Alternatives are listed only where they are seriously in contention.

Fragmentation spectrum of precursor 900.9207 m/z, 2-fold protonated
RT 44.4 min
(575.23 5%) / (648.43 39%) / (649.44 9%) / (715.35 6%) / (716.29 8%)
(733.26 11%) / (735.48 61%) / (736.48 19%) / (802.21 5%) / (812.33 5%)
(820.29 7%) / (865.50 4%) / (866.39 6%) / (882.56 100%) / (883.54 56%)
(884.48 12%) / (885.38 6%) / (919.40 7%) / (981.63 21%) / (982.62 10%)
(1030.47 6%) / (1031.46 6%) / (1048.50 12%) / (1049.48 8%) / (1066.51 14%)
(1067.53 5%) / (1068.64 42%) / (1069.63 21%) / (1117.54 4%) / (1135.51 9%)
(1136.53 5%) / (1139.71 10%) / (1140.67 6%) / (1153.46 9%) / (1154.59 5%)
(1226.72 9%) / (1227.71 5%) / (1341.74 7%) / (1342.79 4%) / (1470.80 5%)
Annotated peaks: 648.43 (y6+); 735.48 (y7+ +S); 882.56 (y8+ +F); 981.63 (y9+ +V); 1068.64 (y10+ +S); 1139.71 (y11+ +A); 1226.72 (y12+ +S); 1341.74 (y13+ +D); 1470.80 (y14+ +E); 575.23 (b5+); 733.26 (b7+ +SA); 820.29 (b8+ +S); 919.40 (b9+ +V); 1066.51 (b10+ +F); 1153.46 (b11+ +S); 865.50 (y8-NH3+); 715.35 (b7-H2O+); 716.29 (b7-NH3+); 802.21 (b8-H2O+); 1048.50 (b10-H2O+); 1135.51 (b11-H2O+); 649.44 (y6+ 13C); 736.48 (y7+ 13C); 883.54 (y8+ 13C); 982.62 (y9+ 13C); 1067.53 (b10+ 13C); 1069.63 (y10+ 13C); 1140.67 (y11+ 13C); 1154.59 (b11+ 13C); 1227.71 (y12+ 13C); 1342.79 (y13+ 13C)
Ranked matches:
  SNEEDSASVFSPSFGLK, 0.99
Monoisotopic mass: 1799.8214 Da
Mass error: +3.0 ppm
Taxon: Homo sapiens
Measured neutral mass: 1799.827 Da
Residues the ladder does not order: S1-E3, P12-K17

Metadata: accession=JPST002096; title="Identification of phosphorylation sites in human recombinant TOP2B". Source species: Homo sapiens. Experimental condition: strain: HEK293 (protein source); material: recombinant deubiquitinated TOP2B protein, gel band; method: nano C18 LC-MS/MS, LTQ-Orbitrap Velos Pro, CID top-10. Proteolysis was carried out with trypsin. Precursor fragmentation: CID. Fragment masses are of low resolution, good to about 0.5 m/z.